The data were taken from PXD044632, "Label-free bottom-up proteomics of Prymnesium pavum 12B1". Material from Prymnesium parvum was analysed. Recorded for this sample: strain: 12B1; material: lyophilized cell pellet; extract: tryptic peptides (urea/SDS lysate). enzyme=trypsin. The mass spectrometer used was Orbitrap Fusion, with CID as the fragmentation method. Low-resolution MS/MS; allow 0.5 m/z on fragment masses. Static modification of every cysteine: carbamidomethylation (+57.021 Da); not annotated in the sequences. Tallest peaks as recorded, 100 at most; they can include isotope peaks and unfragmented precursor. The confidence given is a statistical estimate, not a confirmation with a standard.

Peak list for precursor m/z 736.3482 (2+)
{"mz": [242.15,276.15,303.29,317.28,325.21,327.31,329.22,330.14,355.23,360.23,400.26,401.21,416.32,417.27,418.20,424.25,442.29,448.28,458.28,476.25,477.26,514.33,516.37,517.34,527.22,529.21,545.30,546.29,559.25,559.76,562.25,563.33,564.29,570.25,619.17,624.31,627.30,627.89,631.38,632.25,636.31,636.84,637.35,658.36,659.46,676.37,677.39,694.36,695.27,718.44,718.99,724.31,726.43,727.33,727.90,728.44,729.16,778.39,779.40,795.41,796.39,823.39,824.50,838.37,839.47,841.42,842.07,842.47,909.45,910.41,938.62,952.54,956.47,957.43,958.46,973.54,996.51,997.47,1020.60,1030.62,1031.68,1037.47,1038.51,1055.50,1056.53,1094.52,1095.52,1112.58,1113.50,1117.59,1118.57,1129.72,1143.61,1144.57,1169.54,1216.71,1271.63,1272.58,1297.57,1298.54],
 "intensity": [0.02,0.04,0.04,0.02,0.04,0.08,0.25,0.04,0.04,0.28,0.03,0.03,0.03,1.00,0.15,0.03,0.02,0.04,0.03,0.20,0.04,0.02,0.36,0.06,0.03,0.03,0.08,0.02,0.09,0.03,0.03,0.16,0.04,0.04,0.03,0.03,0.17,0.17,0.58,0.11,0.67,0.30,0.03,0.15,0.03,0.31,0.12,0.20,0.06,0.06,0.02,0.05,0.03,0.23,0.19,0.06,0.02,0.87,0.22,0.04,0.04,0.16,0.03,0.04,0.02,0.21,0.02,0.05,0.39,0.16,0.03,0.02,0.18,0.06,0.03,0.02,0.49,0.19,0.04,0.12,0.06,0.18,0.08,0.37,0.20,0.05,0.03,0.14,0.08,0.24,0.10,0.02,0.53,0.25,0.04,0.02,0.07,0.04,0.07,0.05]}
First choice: SIQFSMFDVGGQR (confidence 0.99)
Modified residues: none | Mass error: -7.3 ppm | From protein: Uncharacterized protein (AB1Y20_022712, A0AB34JH07)
Peak labels:
- y4, 417.27
- y7, 778.39
- y11(2+), 636.31
- y6, 631.38
- y10, 1143.61
- y9, 996.51
- y8, 909.45
- b9, 1055.50
- y5, 516.37
- b6-18, 676.37
- y3, 360.23
- b3, 329.22
- y10 13C, 1144.57
- parent-18(2+), 727.33
- y7 13C, 779.40
- b7, 841.42
- b6, 694.36
- b9 13C, 1056.53
- b4, 476.25
- y9 13C, 997.47
- b8, 956.47
- b9-18, 1037.47
- y11-18(2+), 627.30
- b7-18, 823.39
- b5, 563.33
- y8 13C, 910.41
- y4 13C, 418.20
- b10, 1112.58
- b6-18 13C, 677.39
- y6 13C, 632.25
- b5-18, 545.30
- b10 13C, 1113.50
- b12, 1297.57
- y11, 1271.63
- b8 13C, 957.43
- y5 13C, 517.34
- b6 13C, 695.27
- b12 13C, 1298.54
- b10-18, 1094.52
- b4 13C, 477.26
- a4, 448.28
- y2, 303.29
- b11, 1169.54
- b5 13C, 564.29
- y11 13C, 1272.58
- y4-17, 400.26
- b4-18, 458.28